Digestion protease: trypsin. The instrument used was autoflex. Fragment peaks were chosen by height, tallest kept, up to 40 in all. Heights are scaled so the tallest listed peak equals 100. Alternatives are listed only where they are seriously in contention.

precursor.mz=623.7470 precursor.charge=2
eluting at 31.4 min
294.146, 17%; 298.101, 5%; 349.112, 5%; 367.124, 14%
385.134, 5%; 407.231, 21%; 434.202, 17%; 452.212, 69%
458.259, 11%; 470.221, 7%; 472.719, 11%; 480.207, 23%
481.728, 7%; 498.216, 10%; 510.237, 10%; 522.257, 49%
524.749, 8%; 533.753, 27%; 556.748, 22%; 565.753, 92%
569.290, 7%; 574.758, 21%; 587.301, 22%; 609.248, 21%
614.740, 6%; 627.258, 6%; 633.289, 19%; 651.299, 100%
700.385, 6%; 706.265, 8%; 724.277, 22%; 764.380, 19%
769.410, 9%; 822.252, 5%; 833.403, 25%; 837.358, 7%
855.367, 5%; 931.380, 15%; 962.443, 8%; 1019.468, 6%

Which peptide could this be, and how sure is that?
1) EGES(ph)LEDLM(ox)K, 0.99

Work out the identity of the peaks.
294.146 (y2), 298.101 (b3-H2O), 385.134 (b4-H3PO4), 407.231 (y3), 458.259 (y4-CH4SO), 481.728 (y8-H3PO4++), 498.216 (b5-H3PO4), 510.237 (y9-H3PO4++), 522.257 (y4), 574.758 (precursor-H3PO4++), 587.301 (y5-CH4SO), 614.740 (precursor-H2O++), 627.258 (b6-H3PO4), 633.289 (y5-H2O), 651.299 (y5), 700.385 (y6-CH4SO), 764.380 (y6), 822.252 (b7-H2O), 833.403 (y7-H3PO4), 855.367 (b8-H3PO4), 931.380 (y7), 962.443 (y8-H3PO4), 1019.468 (y9-H3PO4)

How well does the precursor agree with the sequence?
The m/z calculates to 623.7491, so the error is -3.3 ppm.

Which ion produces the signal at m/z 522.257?
The peak at m/z 522.257 is y4: the last 4 residues (DLMK), charge 1+.